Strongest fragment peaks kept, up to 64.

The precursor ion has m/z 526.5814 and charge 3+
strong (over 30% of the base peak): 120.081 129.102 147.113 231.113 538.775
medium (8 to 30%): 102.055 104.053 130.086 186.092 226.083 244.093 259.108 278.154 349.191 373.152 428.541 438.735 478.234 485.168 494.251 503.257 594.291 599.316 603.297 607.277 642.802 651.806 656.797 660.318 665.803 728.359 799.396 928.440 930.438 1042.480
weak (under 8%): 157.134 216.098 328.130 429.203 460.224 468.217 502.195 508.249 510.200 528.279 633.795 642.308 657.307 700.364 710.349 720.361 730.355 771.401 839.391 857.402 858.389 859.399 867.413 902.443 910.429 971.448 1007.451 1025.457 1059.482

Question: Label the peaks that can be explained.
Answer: y1+ +K = 147.113, y2+ +M = 278.154, y3+ +A = 349.191, y4+ +E = 478.234, y5+ +E = 607.277, y6+ +L = 720.361, y7++ +R = 438.735, y8++ +E = 503.257, y9++ +A = 538.775, y10++ +E = 603.297, y11++ +N = 660.318, b2+ +(pyro)-EF = 259.108, b3+ +N = 373.152, b4+ +E = 502.195, y1-H2O+ = 129.102, y1-NH3+ = 130.086, y4-H2O+ = 460.224, y8-H2O++ = 494.251, y10-H2O++ = 594.291, y11-NH3++ = 651.806, b4-NH3+ = 485.168, a2+ = 231.113, NE-CO internal = 216.098, NE-H2O internal = 226.083, NE internal = 244.093, ERLE internal = 528.279, immonium E = 102.055, immonium M = 104.053, immonium F = 120.081

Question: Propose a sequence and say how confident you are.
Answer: (pyro)-EFNEAERLEEAMK (confident)